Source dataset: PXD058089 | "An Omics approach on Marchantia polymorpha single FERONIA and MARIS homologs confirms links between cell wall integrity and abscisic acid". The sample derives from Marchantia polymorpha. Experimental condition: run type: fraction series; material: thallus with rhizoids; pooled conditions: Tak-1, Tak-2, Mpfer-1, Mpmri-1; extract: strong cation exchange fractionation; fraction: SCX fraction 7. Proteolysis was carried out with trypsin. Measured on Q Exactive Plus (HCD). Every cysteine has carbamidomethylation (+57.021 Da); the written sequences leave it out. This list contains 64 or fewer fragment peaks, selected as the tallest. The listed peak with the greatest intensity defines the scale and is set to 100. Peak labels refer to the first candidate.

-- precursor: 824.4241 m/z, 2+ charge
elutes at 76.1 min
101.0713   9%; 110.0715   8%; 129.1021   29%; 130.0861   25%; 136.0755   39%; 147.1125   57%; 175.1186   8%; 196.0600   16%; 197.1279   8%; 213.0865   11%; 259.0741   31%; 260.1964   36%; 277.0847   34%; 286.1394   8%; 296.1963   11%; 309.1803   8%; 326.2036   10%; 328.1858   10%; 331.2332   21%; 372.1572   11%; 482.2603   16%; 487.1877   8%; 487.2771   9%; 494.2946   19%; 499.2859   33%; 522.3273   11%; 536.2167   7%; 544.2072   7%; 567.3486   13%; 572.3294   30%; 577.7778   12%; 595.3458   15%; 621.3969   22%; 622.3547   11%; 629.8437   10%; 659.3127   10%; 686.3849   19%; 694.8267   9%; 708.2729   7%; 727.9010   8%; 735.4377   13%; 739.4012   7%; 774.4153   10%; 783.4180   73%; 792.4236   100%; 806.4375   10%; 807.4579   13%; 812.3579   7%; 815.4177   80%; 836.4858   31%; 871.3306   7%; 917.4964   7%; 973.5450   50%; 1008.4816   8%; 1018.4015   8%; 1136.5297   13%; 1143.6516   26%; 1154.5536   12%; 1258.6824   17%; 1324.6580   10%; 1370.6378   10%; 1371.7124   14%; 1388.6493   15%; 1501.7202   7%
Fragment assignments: immonium Q (101.0713), immonium H (110.0715), y1-H2O (129.1021), y1-NH3 (130.0861), immonium Y (136.0755), y1 (147.1125), b2-CH4SO (213.0865), b2-H2O (259.0741), y2 (260.1964), b2 (277.0847), LDG internal (286.1394), y3 (331.2332), b3-H2O (372.1572), b4-H2O (487.1877), y8^2 (487.2771), y4 (494.2946), b5-H2O (544.2072), y10^2 (572.3294), b10^2 (577.7778), y5 (622.3547), y11^2 (629.8437), b11^2 (659.3127), y12^2 (686.3849), b12^2 (694.8267), y6 (735.4377), parent-CH4SO^2 (792.4236), b7 (812.3579), parent-H2O^2 (815.4177), y7 (836.4858), y8 (973.5450), b9-H2O (1008.4816), b10-H2O (1136.5297), y10 (1143.6516), b10 (1154.5536), y11 (1258.6824), b12-CH4SO (1324.6580), b12-H2O (1370.6378), b12 (1388.6493), b13 (1501.7202)
Candidate peptides:
#1 EM[Oxidation]LDGLHTLQYAIK	0.99
Modifications: oxidation on M2 | Formula: C73H118N18O23S | Calculated monoisotopic mass: 1646.8338 Da | Precursor error: -0.1 ppm | Share of listed intensity explained: 71% | Bond coverage: 11 of 13 | Order not shown by the fragments: E1-M2, G5-L6